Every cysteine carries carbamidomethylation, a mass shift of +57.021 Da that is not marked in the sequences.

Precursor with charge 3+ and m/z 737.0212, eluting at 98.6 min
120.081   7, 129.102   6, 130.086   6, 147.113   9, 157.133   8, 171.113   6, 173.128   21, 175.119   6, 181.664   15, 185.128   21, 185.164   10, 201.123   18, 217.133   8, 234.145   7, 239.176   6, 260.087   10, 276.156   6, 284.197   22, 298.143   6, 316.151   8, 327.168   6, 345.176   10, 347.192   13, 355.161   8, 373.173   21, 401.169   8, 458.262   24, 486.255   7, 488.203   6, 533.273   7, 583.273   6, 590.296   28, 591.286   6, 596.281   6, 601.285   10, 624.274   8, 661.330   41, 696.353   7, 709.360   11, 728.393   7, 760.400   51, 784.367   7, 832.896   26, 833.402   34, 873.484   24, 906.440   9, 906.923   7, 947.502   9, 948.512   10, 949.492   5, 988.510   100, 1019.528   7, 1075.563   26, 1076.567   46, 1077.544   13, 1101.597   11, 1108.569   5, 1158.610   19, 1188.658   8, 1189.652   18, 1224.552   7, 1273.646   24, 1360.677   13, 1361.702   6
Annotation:
120.081: Imm-F
129.102: a(2)
130.086: y(1)-NH3
147.113: y(1)
234.145: y(2)
696.353: y(6)
784.367: y(13)^2+
832.896: y(14)^2+
833.402: y(14)^2+ iso1
906.440: y(15)^2+
1224.552: y(10)
Peptide candidates: {"VGSGPFPTELFDEHGEYLSK": "90%"}
Mods: none
Error: +1.9 ppm
Cleavages seen: 7 of 19
From protein: Adenylosuccinate synthetase (purA, P9WHN3)
Location: 273-292
Protein's organism: Mycobacterium tuberculosis
Residues whose order the peaks leave open: V1-P5, T8-L10, F11-H14, G15-L18
Likely co-fragmented peptide: LSDGIDIVAGWAEK, charge 2, m/z 737.38; its peaks: b(2) 201.123, y(2) 276.156, b(3) 316.151, y(3) 347.192, b(4) 373.173, b(5) 486.255, y(4) 533.273, y(5) 590.296, b(6) 601.285, y(6) 661.330, y(7) 760.400, y(8) 873.484, y(9) 988.510, y(10) 1101.597, y(11) 1158.610, y(12) 1273.646, y(13) 1360.677

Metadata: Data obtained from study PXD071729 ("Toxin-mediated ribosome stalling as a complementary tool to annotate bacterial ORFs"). Sample: Mycobacterium tuberculosis H37Rv. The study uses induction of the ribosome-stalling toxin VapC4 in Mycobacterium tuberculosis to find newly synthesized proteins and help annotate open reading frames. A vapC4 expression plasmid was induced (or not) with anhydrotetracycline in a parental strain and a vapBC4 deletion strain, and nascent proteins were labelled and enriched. Peptides were produced with trypsin as the protease. Run on Orbitrap Eclipse.